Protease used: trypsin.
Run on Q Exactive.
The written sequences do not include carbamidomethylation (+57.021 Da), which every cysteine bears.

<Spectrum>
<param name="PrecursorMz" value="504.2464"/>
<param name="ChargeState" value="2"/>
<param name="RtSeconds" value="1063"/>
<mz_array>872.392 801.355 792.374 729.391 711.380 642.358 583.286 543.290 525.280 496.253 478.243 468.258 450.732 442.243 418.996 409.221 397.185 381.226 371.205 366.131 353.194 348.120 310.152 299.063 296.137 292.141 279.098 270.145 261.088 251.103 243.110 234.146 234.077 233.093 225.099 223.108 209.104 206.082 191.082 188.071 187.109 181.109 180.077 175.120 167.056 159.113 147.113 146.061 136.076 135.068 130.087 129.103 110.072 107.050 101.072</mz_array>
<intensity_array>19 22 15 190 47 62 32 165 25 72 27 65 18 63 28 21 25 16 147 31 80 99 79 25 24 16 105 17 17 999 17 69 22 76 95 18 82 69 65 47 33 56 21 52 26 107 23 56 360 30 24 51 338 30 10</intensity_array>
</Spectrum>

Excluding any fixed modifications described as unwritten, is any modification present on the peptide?
None to report.

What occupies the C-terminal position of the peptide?
That is lysine (K).

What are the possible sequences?
DYSVTAHSK
Match probability: 0.99
Other candidates: none

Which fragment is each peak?
251.103 -> a2; 136.076 -> immonium Y; 110.072 -> immonium H; 729.391 -> y7; 543.290 -> y5; 371.205 -> y3; 159.113 -> int. SV-CO; 279.098 -> b2; 348.120 -> b3-H2O; 225.099 -> int. HS; 209.104 -> int. AH; 353.194 -> y3-H2O; 310.152 -> int. TAH; 234.146 -> y2; 442.243 -> y4; 642.358 -> y6; 181.109 -> int. AH-CO; 129.103 -> y1-H2O; 711.380 -> y7-H2O; 187.109 -> int. SV; 366.131 -> b3; 525.280 -> y5-H2O; 397.185 -> int. TAHS; 130.087 -> y1-NH3; 296.137 -> int. AHS; 147.113 -> y1; 409.221 -> int. VTAH; 261.088 -> b2-H2O; 292.141 -> int. TAH-H2O

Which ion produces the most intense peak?
m/z 251.103 is a2: the first 2 residues (DY), charge 1+, minus CO.

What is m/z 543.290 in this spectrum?
The m/z 543.290 peak is y5, meaning the last 5 residues (TAHSK), charge 1+.